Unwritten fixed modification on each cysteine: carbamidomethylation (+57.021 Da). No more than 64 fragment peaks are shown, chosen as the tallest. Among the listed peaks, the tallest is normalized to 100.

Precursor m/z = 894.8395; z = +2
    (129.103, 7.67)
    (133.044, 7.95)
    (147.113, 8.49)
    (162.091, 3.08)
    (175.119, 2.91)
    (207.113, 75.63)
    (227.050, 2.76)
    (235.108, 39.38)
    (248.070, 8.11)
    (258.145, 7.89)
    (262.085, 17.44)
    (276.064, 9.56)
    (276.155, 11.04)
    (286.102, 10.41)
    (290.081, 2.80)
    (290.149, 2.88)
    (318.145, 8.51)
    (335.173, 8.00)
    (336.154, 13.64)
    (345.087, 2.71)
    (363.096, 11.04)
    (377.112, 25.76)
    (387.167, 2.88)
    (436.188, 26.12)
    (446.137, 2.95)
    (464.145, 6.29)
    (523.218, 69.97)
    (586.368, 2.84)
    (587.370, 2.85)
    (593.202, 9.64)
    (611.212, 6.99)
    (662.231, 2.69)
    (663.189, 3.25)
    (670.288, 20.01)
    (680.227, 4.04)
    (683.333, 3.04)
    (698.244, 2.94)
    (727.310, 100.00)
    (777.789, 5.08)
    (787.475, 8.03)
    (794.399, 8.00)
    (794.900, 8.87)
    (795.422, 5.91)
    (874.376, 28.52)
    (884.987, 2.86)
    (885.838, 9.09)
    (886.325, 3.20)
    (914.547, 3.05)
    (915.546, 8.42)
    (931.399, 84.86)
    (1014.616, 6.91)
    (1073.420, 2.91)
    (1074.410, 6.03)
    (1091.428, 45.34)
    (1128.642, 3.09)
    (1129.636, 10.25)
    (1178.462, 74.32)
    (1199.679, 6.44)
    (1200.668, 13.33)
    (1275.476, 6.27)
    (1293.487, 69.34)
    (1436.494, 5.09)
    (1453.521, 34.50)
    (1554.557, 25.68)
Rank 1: SFTCDSCGFGFSCEK
How sure: confident
Modified residues: only the fixed ones; Calculated monoisotopic mass: 1787.6589 Da; Intensity explained: 87%; Precursor neutral mass: 1787.664 Da
Ion assignments: 129.103 y1-H2O, 133.044 Imm-C(cam), 147.113 y1, 207.113 a2, 235.108 b2, 248.070 int SC, 258.145 y2-H2O, 262.085 int TC, 276.064 int CD, 276.155 y2, 290.081 int CE, 318.145 b3-H2O, 336.154 b3, 345.087 int CDS-H2O, 363.096 int CDS, 377.112 int TCD, 436.188 y3, 464.145 int TCDS, 523.218 y4, 593.202 b5-H2O, 611.212 b5, 670.288 y5, 698.244 b6, 727.310 y6, 777.789 y13++, 874.376 y7, 885.838 precursor-H2O++, 886.325 precursor-NH3++, 931.399 y8, 1073.420 y9-H2O, 1074.410 y9-NH3, 1091.428 y9, 1178.462 y10, 1275.476 y11-H2O, 1293.487 y11, 1436.494 y12-NH3, 1453.521 y12, 1554.557 y13

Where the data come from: The sample under study is from Homo sapiens. Sample conditions: strain: U2OS; treatment: untreated; time: 0 h; extract: His10-SUMO-2 conjugate purification (denaturing). Digestion: trypsin. Fragmentation method: HCD.